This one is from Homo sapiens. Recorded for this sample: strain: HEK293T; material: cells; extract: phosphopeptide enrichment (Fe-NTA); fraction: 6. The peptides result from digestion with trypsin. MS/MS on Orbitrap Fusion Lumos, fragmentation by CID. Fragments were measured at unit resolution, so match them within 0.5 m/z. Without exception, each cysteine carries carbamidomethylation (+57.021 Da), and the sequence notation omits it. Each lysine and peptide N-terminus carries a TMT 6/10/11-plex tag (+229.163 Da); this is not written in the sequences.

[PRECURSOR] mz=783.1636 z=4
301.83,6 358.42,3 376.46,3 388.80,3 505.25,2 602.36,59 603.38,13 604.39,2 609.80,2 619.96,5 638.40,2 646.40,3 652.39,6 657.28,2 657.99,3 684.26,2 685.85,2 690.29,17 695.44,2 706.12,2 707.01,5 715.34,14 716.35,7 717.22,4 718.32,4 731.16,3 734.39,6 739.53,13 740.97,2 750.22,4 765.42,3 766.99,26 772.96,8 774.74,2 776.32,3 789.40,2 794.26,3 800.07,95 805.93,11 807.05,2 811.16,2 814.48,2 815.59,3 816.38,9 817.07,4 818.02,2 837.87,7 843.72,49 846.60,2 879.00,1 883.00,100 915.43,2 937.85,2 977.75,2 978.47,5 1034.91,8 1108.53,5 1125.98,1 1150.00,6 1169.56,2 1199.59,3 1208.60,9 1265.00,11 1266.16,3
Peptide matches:
* KIEEAMDGSET(+79.97)PQLFTVLPEK - likely
* KIEEAMDGS(+79.97)ETPQLFTVLPEK - long shot
The doubt is over which residue is modified.
Protein match: Splicing factor 3B subunit 2 (SF3B2, Q13435) | Location: 770-790 | Observed mass: 3128.625 Da
Fragment ions, taking the likeliest candidate:
376.46 → y1
602.36 → y3
301.83 → y3²⁺
715.34 → y4
814.48 → y5
915.43 → y6
1034.91 → b14²⁺
1208.60 → b17²⁺
1265.00 → b18²⁺
816.38 → b11-H3PO4²⁺
603.38 → y3 13C
716.35 → y4 13C